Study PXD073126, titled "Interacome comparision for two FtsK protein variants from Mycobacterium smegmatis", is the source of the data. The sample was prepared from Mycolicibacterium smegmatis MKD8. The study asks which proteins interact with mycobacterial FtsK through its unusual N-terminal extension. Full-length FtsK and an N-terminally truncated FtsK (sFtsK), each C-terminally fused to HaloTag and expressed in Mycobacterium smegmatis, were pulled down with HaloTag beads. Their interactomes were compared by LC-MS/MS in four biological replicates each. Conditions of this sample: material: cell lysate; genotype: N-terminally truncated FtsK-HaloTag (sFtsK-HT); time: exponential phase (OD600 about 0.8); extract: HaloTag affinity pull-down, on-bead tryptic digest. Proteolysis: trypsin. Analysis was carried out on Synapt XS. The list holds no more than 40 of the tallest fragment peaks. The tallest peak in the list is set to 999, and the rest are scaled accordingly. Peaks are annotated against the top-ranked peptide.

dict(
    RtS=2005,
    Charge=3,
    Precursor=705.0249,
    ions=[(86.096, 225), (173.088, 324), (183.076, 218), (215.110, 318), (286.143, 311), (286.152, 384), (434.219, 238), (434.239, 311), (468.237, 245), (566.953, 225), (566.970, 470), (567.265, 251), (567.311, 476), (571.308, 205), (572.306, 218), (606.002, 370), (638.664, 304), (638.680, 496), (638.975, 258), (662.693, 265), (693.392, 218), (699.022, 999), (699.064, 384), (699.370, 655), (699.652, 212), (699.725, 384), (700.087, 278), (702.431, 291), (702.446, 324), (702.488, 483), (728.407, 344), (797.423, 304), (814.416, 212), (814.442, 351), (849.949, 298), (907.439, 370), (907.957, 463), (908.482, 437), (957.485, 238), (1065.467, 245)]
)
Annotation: 699.022 precursor-H2O 3+, 908.482 y8-H2O, 286.152 y5 2+, 728.407 y13 2+, 286.143 internal AVD, 434.239 y4, 849.949 y16 2+, 86.096 L/I immonium, 183.076 b2-H2O, 814.416 y15 2+, 571.308 y5
Possible identities: {"EAVDAGDKDKASELLHATSR": "90%"}
Elemental formula: C87H145N27O34
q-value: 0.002
Protein match: Small ribosomal subunit protein bS20 (rpsT, A0R102)
Protein's organism: Mycolicibacterium smegmatis
Observed mass: 2112.053 Da
Stretches of unproven order: E1-D4, G6-D7, K8-L15, A17-R20